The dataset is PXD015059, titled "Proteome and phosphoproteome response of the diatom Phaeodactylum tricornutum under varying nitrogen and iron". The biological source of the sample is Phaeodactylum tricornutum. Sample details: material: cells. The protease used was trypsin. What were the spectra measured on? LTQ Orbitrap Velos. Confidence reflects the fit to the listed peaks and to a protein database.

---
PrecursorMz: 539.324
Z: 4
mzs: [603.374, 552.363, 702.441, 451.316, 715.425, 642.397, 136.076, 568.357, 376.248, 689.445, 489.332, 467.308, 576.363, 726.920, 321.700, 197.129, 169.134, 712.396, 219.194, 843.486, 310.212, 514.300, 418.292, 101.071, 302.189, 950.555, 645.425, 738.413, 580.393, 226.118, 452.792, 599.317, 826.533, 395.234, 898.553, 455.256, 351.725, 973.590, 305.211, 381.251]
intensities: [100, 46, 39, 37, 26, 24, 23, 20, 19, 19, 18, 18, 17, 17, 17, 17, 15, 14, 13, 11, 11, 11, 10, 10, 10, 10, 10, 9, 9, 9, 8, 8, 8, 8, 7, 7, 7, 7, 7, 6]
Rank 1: [iTRAQ8plex]-ALNVPVLATQQYTK[iTRAQ8plex] (confident)
Modifications: an iTRAQ 8-plex tag on the N-terminus and an iTRAQ 8-plex tag on K14; Molecular formula: C84[13C]14H164N24[15N]2O27; Matched intensity: 59%; Cleavages seen: 8 of 13; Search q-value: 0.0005; Protein's organism: Phaeodactylum tricornutum; Neutral mass: 2153.267 Da; Order not shown by the fragments: P5-Q10
Ion assignments: 101.07 (immonium Q), 136.08 (immonium Y), 169.13 (int. VP-CO), 197.13 (int. VP), 305.21 (whole tag), 310.21 (int. PVL), 376.25 (b1+), 381.25 (int. PVLA), 451.32 (y1+), 489.33 (b2+), 552.36 (y2+), 603.37 (b3+), 702.44 (b4+), 715.43 (y3+), 726.92 (y10++), 843.49 (y4+)